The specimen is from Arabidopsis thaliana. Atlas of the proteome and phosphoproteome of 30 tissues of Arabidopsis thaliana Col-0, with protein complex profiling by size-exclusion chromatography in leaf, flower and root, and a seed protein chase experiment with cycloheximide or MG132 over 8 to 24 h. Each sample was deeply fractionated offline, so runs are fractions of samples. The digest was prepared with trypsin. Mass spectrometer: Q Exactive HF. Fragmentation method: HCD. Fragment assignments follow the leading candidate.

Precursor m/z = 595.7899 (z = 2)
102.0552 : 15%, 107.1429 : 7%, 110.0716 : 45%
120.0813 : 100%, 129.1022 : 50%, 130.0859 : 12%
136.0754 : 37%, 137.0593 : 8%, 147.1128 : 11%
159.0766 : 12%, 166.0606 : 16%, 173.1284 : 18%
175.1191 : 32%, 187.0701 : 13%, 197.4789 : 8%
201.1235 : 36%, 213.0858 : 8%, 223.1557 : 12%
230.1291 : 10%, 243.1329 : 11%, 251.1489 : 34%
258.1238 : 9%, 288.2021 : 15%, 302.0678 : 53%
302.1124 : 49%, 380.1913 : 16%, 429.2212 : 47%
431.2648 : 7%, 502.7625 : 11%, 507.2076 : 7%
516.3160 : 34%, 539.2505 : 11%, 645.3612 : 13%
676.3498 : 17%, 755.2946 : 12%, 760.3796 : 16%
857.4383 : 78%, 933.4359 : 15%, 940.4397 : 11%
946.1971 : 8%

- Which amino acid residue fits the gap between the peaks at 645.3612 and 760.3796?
  The observed gap, 115.0184, agrees with the residue mass of aspartate (D), 115.0269.

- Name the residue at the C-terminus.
  Arginine, R.

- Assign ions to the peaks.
  175.1191 is y1, 288.2021 is y2, 516.3160 is y4, 645.3612 is y5, 760.3796 is y6, 857.4383 is y7, 429.2212 is y7++, 502.7625 is y8++, 187.0701 is b2, 159.0766 is a2, 213.0858 is int PD, 243.1329 is int EL, 102.0552 is E immonium, 120.0813 is F immonium

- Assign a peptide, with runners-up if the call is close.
  GEFPDEVELR
ID confidence: very strong, 99%